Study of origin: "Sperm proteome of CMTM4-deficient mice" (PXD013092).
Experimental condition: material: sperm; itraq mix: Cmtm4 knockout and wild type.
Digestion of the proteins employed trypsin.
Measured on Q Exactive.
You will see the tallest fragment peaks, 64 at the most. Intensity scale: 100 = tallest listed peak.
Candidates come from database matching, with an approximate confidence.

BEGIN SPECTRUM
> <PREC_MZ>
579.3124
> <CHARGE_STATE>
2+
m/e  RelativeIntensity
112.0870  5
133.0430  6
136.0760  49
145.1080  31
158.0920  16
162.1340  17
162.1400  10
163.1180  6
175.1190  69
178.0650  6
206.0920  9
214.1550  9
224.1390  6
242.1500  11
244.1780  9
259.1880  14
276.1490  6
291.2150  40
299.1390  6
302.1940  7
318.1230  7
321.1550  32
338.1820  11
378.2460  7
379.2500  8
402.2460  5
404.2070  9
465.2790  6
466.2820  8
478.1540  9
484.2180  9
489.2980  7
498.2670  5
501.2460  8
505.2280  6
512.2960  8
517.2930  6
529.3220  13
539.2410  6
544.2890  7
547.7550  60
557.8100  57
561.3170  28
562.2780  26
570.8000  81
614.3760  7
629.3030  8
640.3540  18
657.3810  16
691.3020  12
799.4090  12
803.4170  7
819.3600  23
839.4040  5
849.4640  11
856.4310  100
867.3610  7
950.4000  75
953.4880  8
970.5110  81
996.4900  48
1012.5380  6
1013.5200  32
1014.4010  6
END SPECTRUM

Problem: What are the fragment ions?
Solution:
856.4310  y7
570.8000  precursor-NH3++
175.1190  y1
136.0760  immonium Y
321.1550  y2-NH3
145.1080  whole tag
640.3540  b5-NH3
158.0920  y1-NH3
657.3810  b5
529.3220  b4
799.4090  y6
338.1820  y2
484.2180  y3-NH3
501.2460  y3
512.2960  b4-NH3
629.3030  y4
803.4170  b6-NH3
302.1940  b1
839.4040  y7-NH3
112.0870  immonium R-NH3

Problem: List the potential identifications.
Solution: (itraq4)-R(cit)GGLQYYR
Conf.: 90%

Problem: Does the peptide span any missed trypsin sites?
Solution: No missed sites.